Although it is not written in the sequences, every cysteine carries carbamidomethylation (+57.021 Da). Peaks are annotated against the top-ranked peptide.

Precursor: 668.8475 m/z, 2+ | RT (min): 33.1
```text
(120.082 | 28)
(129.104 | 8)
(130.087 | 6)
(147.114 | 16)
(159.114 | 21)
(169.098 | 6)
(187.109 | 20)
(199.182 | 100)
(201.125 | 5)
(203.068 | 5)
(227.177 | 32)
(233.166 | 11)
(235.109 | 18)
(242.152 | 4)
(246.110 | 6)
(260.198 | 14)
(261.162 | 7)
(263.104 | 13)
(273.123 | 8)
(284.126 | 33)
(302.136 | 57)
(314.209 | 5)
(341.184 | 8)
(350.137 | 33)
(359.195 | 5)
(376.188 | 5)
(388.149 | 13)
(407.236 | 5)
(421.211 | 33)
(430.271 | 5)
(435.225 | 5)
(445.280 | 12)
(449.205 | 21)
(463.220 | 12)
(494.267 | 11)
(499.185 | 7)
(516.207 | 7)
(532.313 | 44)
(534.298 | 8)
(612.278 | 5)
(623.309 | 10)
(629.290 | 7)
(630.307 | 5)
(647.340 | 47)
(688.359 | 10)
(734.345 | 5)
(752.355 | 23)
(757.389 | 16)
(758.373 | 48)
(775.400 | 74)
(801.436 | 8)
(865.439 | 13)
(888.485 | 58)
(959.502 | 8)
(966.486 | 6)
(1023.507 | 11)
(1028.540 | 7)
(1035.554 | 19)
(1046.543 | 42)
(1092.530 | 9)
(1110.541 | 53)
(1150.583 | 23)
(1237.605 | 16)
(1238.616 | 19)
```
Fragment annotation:
147.114: y1
260.198: y2
445.280: y4
532.313: y5
647.340: y6
775.400: y7
888.485: y8
1035.554: y9
1150.583: y10
1237.605: y11
187.109: b2
302.136: b3
449.205: b4
129.104: y1-H2O
130.087: y1-NH3
757.389: y7-H2O
758.373: y7-NH3
169.098: b2-H2O
284.126: b3-H2O
159.114: a2
421.211: a4
203.068: int SD
233.166: int FI-CO
235.109: int DF-CO
242.152: int IQ
261.162: int FI
263.104: int DF
273.123: int SGQ
350.137: int SDF
376.188: int DFI
388.149: int QDSG
463.220: int SDFI
120.082: imm F
1238.616: y11 iso1
Candidates, best first:
- VSDFIQDSGQIK 0.99
Molecular formula: C58H93N15O21
Monoisotopic mass: 1335.6670 Da
Precursor error: +10.0 ppm
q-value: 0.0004
Neutral mass: 1335.680 Da

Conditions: Measured on Orbitrap Fusion ETD (HCD). The sample consists of synthetic peptides.